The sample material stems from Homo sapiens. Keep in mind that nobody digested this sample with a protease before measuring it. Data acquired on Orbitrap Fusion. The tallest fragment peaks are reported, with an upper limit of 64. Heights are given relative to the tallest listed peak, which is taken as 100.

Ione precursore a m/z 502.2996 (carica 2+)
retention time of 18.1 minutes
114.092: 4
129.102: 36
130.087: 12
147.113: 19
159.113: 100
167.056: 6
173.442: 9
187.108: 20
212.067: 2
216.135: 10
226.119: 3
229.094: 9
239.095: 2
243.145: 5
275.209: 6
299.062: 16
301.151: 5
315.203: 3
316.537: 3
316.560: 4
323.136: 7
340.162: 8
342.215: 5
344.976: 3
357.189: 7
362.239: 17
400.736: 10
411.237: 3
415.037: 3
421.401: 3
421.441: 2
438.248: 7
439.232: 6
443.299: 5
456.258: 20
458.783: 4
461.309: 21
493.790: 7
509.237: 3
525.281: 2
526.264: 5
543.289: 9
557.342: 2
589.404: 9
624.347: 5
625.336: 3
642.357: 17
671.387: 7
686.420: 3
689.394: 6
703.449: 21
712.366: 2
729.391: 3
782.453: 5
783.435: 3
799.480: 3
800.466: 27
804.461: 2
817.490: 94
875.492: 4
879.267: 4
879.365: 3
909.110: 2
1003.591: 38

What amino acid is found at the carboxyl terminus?
Residue: lysine (K).

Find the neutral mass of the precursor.
Computed: 1002.585 Da. Method: (m/z − 1.00728) × 2.

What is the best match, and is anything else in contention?
SVNNKVSKK
P(correct): 99%
Lower-ranked matches: n/a

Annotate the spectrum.
129.102: y1-H2O+ | 130.087: y1-NH3+ | 147.113: y1+ | 159.113: a2+ | 187.108: b2+ | 216.135: int. SK | 229.094: int. NN | 243.145: int. NK | 275.209: y2+ | 301.151: b3+ | 315.203: int. KVS | 342.215: int. NKV | 357.189: int. NNK | 362.239: y3+ | 400.736: y7-NH3++ | 443.299: y4-H2O+ | 456.258: int. VNNK | 458.783: y8++ | 461.309: y4+ | 493.790: precursor-NH3++ | 525.281: b5-H2O+ | 526.264: b5-NH3+ | 543.289: b5+ | 589.404: y5+ | 624.347: b6-H2O+ | 625.336: b6-NH3+ | 642.357: b6+ | 686.420: y6-NH3+ | 703.449: y6+ | 712.366: b7-NH3+ | 729.391: b7+ | 799.480: y7-H2O+ | 800.466: y7-NH3+ | 817.490: y7+ | 1003.591: precursor+

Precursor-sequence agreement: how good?
That is an error of +2.4 ppm, since the calculated m/z is 502.2984.

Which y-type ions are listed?
y1, y2, y3, y4, y5, y6, y7 and y8.

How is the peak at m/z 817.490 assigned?
The ion observed at m/z 817.490 is y7+. It represents the last 7 residues (NNKVSKK), charge 1+.

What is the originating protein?
Uncharacterized protein FAM120AOS (FAM120AOS, Q5T036), residues 234 to 242.